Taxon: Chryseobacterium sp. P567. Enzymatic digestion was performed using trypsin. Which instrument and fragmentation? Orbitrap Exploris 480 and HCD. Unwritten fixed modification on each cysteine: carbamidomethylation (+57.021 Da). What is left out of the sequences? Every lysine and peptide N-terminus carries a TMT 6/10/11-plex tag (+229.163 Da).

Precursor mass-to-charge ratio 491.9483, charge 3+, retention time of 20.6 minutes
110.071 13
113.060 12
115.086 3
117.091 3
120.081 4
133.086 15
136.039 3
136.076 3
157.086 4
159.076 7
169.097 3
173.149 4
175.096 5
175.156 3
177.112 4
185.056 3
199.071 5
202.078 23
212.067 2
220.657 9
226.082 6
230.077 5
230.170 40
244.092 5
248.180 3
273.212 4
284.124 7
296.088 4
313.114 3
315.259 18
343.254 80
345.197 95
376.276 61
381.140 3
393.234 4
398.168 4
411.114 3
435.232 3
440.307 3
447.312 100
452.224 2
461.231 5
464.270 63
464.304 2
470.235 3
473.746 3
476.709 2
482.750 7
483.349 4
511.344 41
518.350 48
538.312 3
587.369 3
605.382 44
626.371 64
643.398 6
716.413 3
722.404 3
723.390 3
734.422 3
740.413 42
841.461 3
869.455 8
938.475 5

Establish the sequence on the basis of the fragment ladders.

The 3+ precursor ion, m/z 491.9483, has neutral mass 1472.823 Da.

From a start of water plus a proton (19.018), the y ions read from the C-terminal end:
y1 376.276: +357.258 = K(+229.16)
y2 447.312: +71.036 = A
y3 518.350: +71.038 = A
y4 605.382: +87.032 = S
y5 734.422: +129.040 = E
From the final y ion to the full peptide (MH+): 739.41 = unidentified residues

The b-ion series, read from the N-terminus, with a start of 1.007 (one proton):
b1 343.254: +342.247 = L/I with the terminal +229.16
b2 440.307: +97.053 = P
b3 511.344: +71.037 = A
b4 626.371: +115.027 = D
b5 740.413: +114.042 = N
b6 869.455: +129.042 = E

Result: IPADNESAAK, 1472.824 Da (calculated). Note that the steps do not separate L from I.

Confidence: secure
Interpreted peaks:
- 376.28: y1+
- 447.31: y2+
- 518.35: y3+
- 605.38: y4+
- 734.42: y5+
- 343.25: b1+
- 440.31: b2+
- 511.34: b3+
- 626.37: b4+
- 740.41: b5+
- 869.46: b6+
- 587.37: y4-H2O+
- 716.41: y5-H2O+
- 722.40: b5-H2O+
- 723.39: b5-NH3+
- 938.48: b7-H2O+
- 315.26: a1+
- 483.35: a3+
- 841.46: a6+
- 159.08: int(SA)
- 169.10: int(PA)
- 226.08: int(NE-H2O)
- 230.08: int(DN)
- 244.09: int(NE)
- 284.12: int(PAD)
- 398.17: int(PADN)
- 230.17: tag ion